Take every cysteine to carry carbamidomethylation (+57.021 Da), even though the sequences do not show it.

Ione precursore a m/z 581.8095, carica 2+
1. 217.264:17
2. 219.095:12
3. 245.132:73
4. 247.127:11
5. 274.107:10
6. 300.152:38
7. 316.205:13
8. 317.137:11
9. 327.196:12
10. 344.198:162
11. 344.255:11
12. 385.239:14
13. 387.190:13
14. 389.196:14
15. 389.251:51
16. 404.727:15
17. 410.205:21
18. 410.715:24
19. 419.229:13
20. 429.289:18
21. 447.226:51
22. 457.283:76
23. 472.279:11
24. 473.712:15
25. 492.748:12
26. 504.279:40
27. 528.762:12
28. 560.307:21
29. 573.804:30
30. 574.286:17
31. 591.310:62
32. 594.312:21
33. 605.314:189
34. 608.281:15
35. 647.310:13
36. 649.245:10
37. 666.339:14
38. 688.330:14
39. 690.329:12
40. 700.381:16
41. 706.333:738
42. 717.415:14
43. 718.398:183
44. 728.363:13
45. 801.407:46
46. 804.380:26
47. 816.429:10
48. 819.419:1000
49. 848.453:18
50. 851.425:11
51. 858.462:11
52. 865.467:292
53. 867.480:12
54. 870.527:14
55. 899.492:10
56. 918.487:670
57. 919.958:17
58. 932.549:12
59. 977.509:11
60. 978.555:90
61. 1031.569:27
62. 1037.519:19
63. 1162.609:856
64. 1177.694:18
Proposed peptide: MLVLDSDK[hydroxyisobutyryl]R - 0.90
Modified residues: hydroxyisobutyrylation on K8
Error: -1.6 ppm
Taxon: Mus musculus
Precursor neutral mass: 1161.604 Da
Order not shown by the fragments: K8-R9
Fragment ions: 245.132: b2, 316.205: a3, 344.198: b3, 389.251: y2, 429.289: a4, 457.283: b4, 504.279: y3, 574.286: y4-NH3, 591.310: y4, 688.330: y5-H2O, 706.333: y5, 801.407: y6-H2O, 819.419: y6, 918.487: y7, 1031.569: y8, 1162.609: parent

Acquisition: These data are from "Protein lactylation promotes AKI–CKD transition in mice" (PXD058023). In terms of species, the sample is from Mus musculus. Conditions of this sample: material: kidney. Protein cleavage by trypsin. Instrument of acquisition: timsTOF Pro. Charge deconvolution was applied to those fragments whose charge was readable.